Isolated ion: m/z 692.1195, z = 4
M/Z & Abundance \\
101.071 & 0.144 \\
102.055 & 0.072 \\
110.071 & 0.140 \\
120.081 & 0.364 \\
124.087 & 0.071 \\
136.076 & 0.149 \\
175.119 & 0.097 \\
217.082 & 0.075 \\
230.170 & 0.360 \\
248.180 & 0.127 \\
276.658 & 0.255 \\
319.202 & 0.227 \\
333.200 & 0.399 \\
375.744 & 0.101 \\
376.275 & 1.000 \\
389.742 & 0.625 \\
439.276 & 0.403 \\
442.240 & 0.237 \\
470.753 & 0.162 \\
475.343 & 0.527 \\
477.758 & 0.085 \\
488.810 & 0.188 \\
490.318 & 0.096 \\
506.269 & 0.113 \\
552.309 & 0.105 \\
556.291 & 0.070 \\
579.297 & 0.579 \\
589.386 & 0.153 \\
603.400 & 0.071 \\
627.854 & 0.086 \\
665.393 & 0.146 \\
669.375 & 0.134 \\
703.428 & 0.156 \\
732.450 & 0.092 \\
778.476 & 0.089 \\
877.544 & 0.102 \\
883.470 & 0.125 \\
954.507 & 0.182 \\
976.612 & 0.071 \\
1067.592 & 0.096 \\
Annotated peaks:
| m/z | ion |
|---|---|
| 376.275 | y1 |
| 389.742 | b6²⁺ |
| 475.343 | y2 |
| 439.276 | b7²⁺ |
| 333.200 | b5²⁺ |
| 120.081 | imm F |
| 230.170 | intact tag |
| 276.658 | b4²⁺ |
| 488.810 | b8²⁺ |
| 703.428 | y4 |
| 589.386 | y3 |
| 136.076 | imm Y |
| 665.393 | b5 |
| 101.071 | imm Q |
| 110.071 | imm H |
| 669.375 | b11-H2O²⁺ |
| 552.309 | b4 |
| 877.544 | b7 |
| 778.476 | b6 |
| 627.854 | b10²⁺ |
| 217.082 | int(DT) |
| 102.055 | imm E |
| 976.612 | b8 |
Sequence: (+229.16)-GAHGIIVVYDTTDQESFNNVK(+229.16), probability 99%
Modifications: a TMT 6/10/11-plex tag on the N-terminus and a TMT 6/10/11-plex tag on K21
Monoisotopic mass: 2764.4438 Da
Error: +1.9 ppm
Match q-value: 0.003
Precursor neutral mass: 2764.449 Da

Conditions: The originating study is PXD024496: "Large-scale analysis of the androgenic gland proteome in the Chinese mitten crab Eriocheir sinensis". Sample source (organism): Eriocheir sinensis. Androgenic glands ground in liquid nitrogen, sonicated in lysis buffer, proteins digested; peptides likely fractionated and analysed by LC-MS/MS on a Q Exactive HF. Experimental condition: material: androgenic gland. The enzyme used for digestion was trypsin. Note that the data were acquired on Q Exactive HF with HCD fragmentation.